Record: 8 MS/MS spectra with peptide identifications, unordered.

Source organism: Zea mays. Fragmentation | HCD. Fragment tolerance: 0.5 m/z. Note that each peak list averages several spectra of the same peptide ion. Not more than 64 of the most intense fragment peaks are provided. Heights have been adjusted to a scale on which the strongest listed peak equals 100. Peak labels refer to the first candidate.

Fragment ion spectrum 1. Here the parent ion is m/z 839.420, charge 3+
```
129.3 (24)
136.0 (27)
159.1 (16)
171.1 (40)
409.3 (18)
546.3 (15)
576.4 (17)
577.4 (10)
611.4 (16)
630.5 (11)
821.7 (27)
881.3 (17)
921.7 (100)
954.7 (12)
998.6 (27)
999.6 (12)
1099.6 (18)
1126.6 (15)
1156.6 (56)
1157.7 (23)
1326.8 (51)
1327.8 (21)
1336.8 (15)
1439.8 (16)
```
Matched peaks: 171.1 is b2+, 546.3 is b5+, 576.4 is y18-H2O+++, 611.4 is y5+, 921.7 is y19++, 998.6 is y10+, 999.6 is y10+ M+1, 1099.6 is y11+, 1156.6 is y12+, 1157.7 is y12+ M+1, 1326.8 is y14+, 1327.8 is y14+ M+1, 1439.8 is y15+
Candidate: AVEFVEPGM[+15.9949]TLGLGTGSTAAHALDR
Estimated confidence: probable
PTMs: oxidation on M9 | Bond coverage: 9 of 24

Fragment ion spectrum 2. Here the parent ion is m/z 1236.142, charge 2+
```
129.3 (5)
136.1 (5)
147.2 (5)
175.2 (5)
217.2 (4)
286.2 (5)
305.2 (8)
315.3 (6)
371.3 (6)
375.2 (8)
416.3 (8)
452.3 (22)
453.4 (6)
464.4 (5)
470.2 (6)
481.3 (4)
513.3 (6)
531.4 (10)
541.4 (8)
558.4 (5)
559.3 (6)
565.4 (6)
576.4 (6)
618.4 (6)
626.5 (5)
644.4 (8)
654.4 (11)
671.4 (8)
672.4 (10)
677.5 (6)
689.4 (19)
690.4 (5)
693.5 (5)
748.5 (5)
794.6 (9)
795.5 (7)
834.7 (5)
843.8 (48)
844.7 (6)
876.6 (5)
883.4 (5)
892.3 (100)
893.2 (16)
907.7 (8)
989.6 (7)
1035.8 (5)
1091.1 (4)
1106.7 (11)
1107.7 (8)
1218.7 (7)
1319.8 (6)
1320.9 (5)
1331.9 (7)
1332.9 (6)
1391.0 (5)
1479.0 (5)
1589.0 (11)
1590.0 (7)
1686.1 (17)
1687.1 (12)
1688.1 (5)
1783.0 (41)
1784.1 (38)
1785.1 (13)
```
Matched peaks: 129.3 is y1-H2O+, 147.2 is y1+, 305.2 is y3+, 375.2 is b4+, 452.3 is y4+, 453.4 is y4+ M+1, 558.4 is b6-H2O+, 559.3 is b6-NH3+, 565.4 is y5+, 576.4 is b6+, 671.4 is b7-H2O+, 672.4 is b7-NH3+, 689.4 is b7+, 690.4 is b7+ M+1, 693.5 is y6+, 794.6 is y7+, 843.8 is y16++, 892.3 is y17++, 907.7 is y8+, 1035.8 is y9+, 1106.7 is y10+, 1107.7 is y10+ M+1, 1319.8 is y12+, 1320.9 is y12+ M+1, 1391.0 is y13+, 1589.0 is y15+, 1590.0 is y15+ M+1, 1686.1 is y16+, 1687.1 is y16+ M+1, 1783.0 is y17+, 1784.1 is y17+ M+1
Candidate: ASDTSNLPPPTANVAQLTQIFGTK
Estimated confidence: confident
PTMs: none | Bond coverage: 16 of 23

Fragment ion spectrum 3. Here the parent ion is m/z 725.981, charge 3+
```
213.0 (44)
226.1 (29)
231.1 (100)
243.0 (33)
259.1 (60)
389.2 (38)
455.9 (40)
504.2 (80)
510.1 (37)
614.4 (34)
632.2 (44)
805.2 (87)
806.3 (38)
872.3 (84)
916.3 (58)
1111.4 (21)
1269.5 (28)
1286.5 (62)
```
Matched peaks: 231.1 is a2+, 243.0 is y2-H2O+, 259.1 is b2+, 389.2 is y3+, 504.2 is y4+, 805.2 is y7+, 806.3 is y7+ M+1, 872.3 is b8-H2O+, 916.3 is y8-NH3+, 1111.4 is b11-H2O+, 1269.5 is y12-NH3+, 1286.5 is y12+
Candidate: EEASESKEPAANQDADDQNK
Estimated confidence: probable
PTMs: none | Bond coverage: 5 of 19

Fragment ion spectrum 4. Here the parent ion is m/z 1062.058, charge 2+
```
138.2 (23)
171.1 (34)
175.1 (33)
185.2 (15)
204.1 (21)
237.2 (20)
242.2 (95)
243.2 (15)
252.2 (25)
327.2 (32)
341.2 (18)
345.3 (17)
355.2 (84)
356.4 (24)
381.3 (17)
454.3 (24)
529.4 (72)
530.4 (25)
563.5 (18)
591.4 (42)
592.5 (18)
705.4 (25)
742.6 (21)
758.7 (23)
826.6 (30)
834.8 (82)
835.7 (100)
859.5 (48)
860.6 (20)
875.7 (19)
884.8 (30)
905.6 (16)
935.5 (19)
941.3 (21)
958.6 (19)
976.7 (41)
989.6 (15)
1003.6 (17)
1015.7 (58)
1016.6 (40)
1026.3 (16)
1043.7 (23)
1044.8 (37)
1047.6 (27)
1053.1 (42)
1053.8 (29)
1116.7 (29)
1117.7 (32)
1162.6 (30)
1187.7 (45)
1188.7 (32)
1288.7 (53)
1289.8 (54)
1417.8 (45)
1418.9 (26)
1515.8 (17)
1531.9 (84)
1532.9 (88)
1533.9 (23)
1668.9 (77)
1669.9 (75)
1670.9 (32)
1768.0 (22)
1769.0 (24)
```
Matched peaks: 171.1 is b2+, 175.1 is y1+, 242.2 is b3+, 327.2 is y3-H2O+, 345.3 is y3+, 355.2 is b4+, 356.4 is b4+ M+1, 454.3 is b5+, 529.4 is y5+, 530.4 is y5+ M+1, 563.5 is a6+, 591.4 is b6+, 592.5 is b6+ M+1, 705.4 is b7+, 826.6 is y16-H2O++, 835.7 is y16++, 860.6 is y8+, 935.5 is b9+, 989.6 is b10-NH3+, 1016.6 is y10+, 1053.1 is precursor-H2O++, 1117.7 is y11+, 1188.7 is y12+, 1289.8 is y13+, 1515.8 is y15-NH3+, 1532.9 is y15+, 1533.9 is y15+ M+1, 1669.9 is y16+, 1670.9 is y16+ M+1, 1769.0 is y17+
Candidate: AVAIVHNETATGVTN[+0.9840]DLAAVR
Estimated confidence: probable
Other possibilities: AVAIVHN[+0.9840]ETATGVTNDLAAVR (unlikely)
Same sequence; the site is what is uncertain.
PTMs: deamidation on N15 | Bond coverage: 14 of 20

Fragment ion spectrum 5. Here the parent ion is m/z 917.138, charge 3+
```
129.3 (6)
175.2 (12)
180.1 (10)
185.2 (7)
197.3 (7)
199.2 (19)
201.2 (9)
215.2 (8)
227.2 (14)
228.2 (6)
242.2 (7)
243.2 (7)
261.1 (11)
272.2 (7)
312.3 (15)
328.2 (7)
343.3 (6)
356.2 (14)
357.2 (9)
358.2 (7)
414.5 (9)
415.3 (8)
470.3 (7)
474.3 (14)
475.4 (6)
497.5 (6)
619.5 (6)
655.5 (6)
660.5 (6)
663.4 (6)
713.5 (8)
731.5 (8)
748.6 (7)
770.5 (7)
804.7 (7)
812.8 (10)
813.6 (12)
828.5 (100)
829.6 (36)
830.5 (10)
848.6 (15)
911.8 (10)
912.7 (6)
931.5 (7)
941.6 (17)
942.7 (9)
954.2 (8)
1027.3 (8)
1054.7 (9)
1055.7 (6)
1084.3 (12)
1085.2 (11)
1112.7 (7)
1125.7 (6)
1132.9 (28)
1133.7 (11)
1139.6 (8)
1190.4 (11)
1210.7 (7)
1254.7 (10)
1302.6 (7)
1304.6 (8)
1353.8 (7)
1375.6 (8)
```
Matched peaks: 175.2 is y1+, 242.2 is b3+, 343.3 is a4+, 474.3 is y4+, 475.4 is y4+ M+1, 660.5 is y6+, 663.4 is y13++, 731.5 is y7+, 812.8 is b16++, 828.5 is y8+, 829.6 is y8+ M+1, 848.6 is b17++, 911.8 is y18++, 941.6 is y9+, 942.7 is y9+ M+1, 1027.3 is b10+, 1054.7 is y10+, 1055.7 is y10+ M+1, 1084.3 is y21++, 1125.7 is y11+, 1132.9 is y22++, 1190.4 is y23++, 1254.7 is b12+ or y24++, 1353.8 is b13+
Candidate: AGLEDPDDDVRAVAAEALIPAADSLVR
Estimated confidence: confident
PTMs: none | Bond coverage: 16 of 26

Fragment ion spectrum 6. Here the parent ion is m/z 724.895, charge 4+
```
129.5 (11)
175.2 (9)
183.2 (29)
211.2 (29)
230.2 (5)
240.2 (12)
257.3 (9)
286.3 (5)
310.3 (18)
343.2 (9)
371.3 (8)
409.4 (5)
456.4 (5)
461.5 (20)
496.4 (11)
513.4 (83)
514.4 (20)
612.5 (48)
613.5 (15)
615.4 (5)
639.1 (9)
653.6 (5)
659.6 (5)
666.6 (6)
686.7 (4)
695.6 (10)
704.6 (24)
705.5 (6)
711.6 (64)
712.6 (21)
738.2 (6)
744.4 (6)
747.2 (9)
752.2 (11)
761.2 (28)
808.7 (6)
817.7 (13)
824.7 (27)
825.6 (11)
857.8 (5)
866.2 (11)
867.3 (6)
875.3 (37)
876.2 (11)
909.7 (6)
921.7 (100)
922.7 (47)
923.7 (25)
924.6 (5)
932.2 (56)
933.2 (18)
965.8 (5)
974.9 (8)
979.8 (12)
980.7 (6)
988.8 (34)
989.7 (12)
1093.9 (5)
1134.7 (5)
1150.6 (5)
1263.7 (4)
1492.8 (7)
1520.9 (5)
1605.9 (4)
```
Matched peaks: 175.2 is y1+, 230.2 is a2+, 240.2 is b2-H2O+, 257.3 is y4++, 286.3 is y2-NH3+, 371.3 is b3+, 461.5 is y8++, 496.4 is y4-NH3+, 513.4 is y4+, 514.4 is y4+ M+1, 612.5 is y5+, 613.5 is y5+ M+1, 615.4 is b5+, 639.1 is b10++, 695.6 is b11-H2O++, 704.6 is b11++, 711.6 is y6+, 712.6 is y6+ M+1, 744.4 is b6+, 752.2 is b12-H2O++, 761.2 is b12++, 808.7 is b13-H2O++, 817.7 is b13++, 824.7 is y7+, 825.6 is y7+ M+1, 866.2 is b14-H2O++, 875.3 is b14++, 921.7 is y8+, 922.7 is y8+ M+1, 932.2 is b15++, 979.8 is b16-H2O++, 988.8 is b16++, 1093.9 is b18++, 1520.9 is b12+
Candidate: EKIEDEYRVNMILDNLPLVVPIQR
Estimated confidence: confident
PTMs: none | Bond coverage: 15 of 23

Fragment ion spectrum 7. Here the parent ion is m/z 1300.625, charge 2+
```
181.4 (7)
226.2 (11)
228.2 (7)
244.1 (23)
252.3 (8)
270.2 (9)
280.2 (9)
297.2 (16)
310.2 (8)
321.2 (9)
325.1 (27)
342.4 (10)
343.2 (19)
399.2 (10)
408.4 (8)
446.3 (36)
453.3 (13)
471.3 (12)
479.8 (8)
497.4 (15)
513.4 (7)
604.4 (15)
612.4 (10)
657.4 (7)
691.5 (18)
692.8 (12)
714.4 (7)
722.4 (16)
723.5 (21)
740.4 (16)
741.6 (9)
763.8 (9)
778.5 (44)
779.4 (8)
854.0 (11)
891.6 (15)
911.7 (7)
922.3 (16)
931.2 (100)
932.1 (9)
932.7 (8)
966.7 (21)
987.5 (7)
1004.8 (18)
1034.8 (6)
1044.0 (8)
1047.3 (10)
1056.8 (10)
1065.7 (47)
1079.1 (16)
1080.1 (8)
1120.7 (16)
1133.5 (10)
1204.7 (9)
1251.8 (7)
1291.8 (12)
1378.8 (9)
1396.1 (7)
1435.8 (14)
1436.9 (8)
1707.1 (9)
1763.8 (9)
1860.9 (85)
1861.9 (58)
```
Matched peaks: 226.2 is b2-H2O+, 244.1 is b2+, 325.1 is b3-H2O+, 343.2 is b3+, 446.3 is y4+, 453.3 is b4-H2O+, 471.3 is b4+, 604.4 is y6+, 691.5 is y7+, 722.4 is b7-H2O+, 723.5 is b7-NH3+, 740.4 is b7+, 741.6 is b7+ M+1, 778.5 is y8+, 779.4 is y8+ M+1, 854.0 is y18++, 891.6 is y9+, 922.3 is y20-H2O++, 931.2 is y20++, 966.7 is y21++, 987.5 is y10-NH3+, 1004.8 is y10+, 1056.8 is y23-H2O++, 1065.7 is y23++, 1120.7 is y24-H2O++, 1133.5 is y11+, 1204.7 is y12+, 1378.8 is y14+, 1435.8 is y15+, 1436.9 is y15+ M+1, 1707.1 is y18+, 1763.8 is y19+, 1860.9 is y20+, 1861.9 is y20+ M+1
Candidate: ENVQPTAPGPSSGSSAELLSSGTPSSR
Estimated confidence: confident
PTMs: none | Bond coverage: 17 of 26

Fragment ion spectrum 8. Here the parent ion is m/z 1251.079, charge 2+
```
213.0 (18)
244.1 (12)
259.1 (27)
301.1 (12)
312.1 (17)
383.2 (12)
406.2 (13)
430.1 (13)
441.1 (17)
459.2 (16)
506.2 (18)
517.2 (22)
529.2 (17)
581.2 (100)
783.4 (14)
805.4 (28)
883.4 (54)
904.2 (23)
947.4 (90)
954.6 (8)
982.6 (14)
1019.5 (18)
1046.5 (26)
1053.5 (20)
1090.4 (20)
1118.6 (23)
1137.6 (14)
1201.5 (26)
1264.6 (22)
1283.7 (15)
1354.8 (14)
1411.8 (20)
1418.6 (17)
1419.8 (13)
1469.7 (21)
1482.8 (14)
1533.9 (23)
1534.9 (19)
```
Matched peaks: 383.2 is b4-NH3+, 529.2 is b5+, 581.2 is y5+, 805.4 is b7+, 947.4 is y8+, 1019.5 is b9+, 1046.5 is y9+, 1090.4 is b10+, 1264.6 is y11+, 1411.8 is y12+, 1482.8 is y13+
Candidate: AQVTEEM[+15.9949]VDAFM[+15.9949]AVRPLPNM[+15.9949]FG
Estimated confidence: probable
PTMs: oxidation on M7, oxidation on M12 and oxidation on M20 | Bond coverage: 8 of 21